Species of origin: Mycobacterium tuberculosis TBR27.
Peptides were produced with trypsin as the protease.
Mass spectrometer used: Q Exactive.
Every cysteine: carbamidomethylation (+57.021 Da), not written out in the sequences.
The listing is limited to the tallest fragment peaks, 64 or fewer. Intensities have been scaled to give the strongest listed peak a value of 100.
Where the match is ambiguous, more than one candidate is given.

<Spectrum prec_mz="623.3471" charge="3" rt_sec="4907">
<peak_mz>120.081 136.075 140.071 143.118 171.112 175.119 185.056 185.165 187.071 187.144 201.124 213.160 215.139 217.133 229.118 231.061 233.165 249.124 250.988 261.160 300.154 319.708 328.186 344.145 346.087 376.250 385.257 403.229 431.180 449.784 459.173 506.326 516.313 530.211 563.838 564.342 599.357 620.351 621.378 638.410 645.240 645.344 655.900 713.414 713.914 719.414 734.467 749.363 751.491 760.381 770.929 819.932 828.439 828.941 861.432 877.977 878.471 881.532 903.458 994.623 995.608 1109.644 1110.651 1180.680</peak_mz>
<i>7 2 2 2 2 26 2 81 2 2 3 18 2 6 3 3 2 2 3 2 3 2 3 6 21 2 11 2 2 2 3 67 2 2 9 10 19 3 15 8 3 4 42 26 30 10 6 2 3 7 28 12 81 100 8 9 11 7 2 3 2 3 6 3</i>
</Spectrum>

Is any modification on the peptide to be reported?
Negative.

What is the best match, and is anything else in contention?
LVDDDLADLFLPRPLR - very strong

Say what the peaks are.
828.941,y14++ isotope
185.165,a2+
828.439,y14++
506.326,y8++
655.900,y11++
713.914,y12++ isotope
770.929,y13++
175.119,y1+
713.414,y12++
346.087,DDD internal
599.357,y10++
213.160,b2+
621.378,y5-NH3+
819.932,y14-NH3++
878.471,y15++ isotope
385.257,y3+
564.342,y9++ isotope
563.838,y9++
877.977,y15++
638.410,y5+
881.532,y7-NH3+
120.081,imm(F)
734.467,y6-NH3+
344.145,DDL internal
300.154,DLA internal
459.173,DDDL internal
328.186,b3+
1109.644,y9-NH3+
229.118,DL internal
231.061,DD internal
201.124,DL-CO internal
1180.680,y10-NH3+
751.491,y6+
994.623,y8-NH3+
233.165,LF-CO internal
449.784,y7++
319.708,y5++
376.250,y6++
261.160,LF internal
187.071,AD internal

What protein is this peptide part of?
S-adenosyl-L-methionine-dependent methyltransferase (A4S10_02876, A0A045HDJ9), residues 29 to 44; it is shared, with other genes numbering 1.

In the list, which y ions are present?
y1, y3, y5, y6, y7, y8, y9, y10, y11, y12, y13, y14 and y15.

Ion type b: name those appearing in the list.
b2 and b3.

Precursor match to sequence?
The theoretical m/z is 623.3474, which gives an error of -0.5 ppm.